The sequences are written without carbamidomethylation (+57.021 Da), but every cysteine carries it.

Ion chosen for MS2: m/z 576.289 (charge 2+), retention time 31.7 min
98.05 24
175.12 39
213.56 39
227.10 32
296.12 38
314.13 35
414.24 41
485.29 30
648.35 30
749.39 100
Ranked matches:
#1 (+42.01)-TTSATYAPAAR [near certain, 99%]
Mods: acetylation on the N-terminus
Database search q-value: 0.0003
Observed mass: 1150.563 Da
Order not fixed by the main ion series: T1-A4, P8-A10
Assigned peaks: 175.12 -> y_1, 227.10 -> b_2-H2O, 314.13 -> b_3-H2O, 414.24 -> y_4, 485.29 -> y_5, 648.35 -> y_6, 749.39 -> y_7

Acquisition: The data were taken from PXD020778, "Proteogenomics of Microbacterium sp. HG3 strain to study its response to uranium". The sample derives from Microbacterium sp. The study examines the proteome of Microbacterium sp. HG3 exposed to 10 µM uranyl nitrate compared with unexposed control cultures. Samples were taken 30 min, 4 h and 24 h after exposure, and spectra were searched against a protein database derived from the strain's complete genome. Conditions of this sample: strain: HG3. The protein sample was treated with trypsin for digestion. Measured on Q Exactive HF.